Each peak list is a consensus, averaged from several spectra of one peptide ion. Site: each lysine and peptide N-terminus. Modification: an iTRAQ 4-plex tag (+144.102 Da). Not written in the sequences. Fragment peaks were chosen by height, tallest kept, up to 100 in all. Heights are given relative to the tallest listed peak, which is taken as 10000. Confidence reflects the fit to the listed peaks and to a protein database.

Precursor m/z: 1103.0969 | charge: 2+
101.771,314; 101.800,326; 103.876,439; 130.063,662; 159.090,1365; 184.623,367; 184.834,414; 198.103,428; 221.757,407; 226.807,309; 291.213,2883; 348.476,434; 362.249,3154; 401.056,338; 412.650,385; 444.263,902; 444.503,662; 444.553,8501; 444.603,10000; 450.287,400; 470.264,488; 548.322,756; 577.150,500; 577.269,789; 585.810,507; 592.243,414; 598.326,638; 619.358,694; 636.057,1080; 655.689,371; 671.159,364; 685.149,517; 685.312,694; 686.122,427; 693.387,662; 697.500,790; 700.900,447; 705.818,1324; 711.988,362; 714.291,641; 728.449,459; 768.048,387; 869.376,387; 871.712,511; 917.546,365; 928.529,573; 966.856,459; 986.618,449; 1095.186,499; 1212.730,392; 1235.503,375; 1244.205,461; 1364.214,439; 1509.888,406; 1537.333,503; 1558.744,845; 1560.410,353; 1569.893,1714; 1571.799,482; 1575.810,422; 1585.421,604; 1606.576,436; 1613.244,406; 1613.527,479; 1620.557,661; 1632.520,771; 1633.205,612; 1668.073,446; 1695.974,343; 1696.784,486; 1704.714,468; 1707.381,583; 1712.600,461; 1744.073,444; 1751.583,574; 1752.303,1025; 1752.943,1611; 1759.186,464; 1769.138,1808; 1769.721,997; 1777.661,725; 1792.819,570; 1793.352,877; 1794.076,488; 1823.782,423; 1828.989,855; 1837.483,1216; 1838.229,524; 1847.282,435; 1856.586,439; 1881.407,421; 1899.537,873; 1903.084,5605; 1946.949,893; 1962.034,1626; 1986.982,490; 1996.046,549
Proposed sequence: RVSAGLAENQSLSEAWAK, 0.90
PTMs: only the fixed ones | Calculated monoisotopic mass: 2204.1793 Da | Share of listed intensity explained: 12% | Protein: Photosystem II CP47 reaction center protein (psbB, P56777) | Order taken from the database: R1-L6, A7-E8, N9-Q10, S11-E14
Fragment ions: Imm-W (159.090), y(1)+ (291.213), y(2)+ (362.249), y(3)+ (548.322), b(10)++ (585.810), y(4)+ (619.358), b(6)+ (728.449), b(8)+ (928.529)

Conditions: organism=Arabidopsis thaliana. Frag. method: HCD.